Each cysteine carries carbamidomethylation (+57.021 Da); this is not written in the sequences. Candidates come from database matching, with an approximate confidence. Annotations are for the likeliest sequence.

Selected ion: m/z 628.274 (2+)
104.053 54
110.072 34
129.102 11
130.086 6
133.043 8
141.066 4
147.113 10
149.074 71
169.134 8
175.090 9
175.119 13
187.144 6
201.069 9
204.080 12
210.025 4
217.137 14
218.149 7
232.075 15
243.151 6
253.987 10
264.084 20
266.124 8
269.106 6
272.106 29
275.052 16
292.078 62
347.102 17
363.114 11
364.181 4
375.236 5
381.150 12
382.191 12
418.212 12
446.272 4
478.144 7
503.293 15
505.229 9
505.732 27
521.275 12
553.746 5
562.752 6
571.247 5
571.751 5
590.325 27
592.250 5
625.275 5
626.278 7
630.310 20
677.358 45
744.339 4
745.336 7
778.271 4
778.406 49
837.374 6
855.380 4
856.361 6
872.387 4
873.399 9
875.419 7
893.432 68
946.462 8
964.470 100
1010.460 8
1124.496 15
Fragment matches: y1 +R = 175.119, y3 +TV = 375.236, y4 +A = 446.272, y5 +G = 503.293, y6 +S = 590.325, y7 +S = 677.358, y8 +T = 778.406, y9 +D = 893.432, y10 +A = 964.470, y11 +C = 1124.496, y11 2+ = 562.752, b2 +MC = 292.078, b3 +A = 363.114, b4 +D = 478.144, y9-H2O = 875.419, y10-H2O = 946.462, y11-H2O 2+ = 553.746, a2 = 264.084, CA-CO internal = 204.080, CA internal = 232.075, CAD internal = 347.102, imm(M) = 104.053, imm(C(cam)) = 133.043
Candidate peptides:
1) MCADTSSGATVR (0.99)
Modifications: only the fixed ones
Formula: C47H82N16O20S2
Intensity explained: 56%
Cleavages seen: 10 of 11

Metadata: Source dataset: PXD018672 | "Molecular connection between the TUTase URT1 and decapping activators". Derived from Arabidopsis thaliana. Protease: trypsin.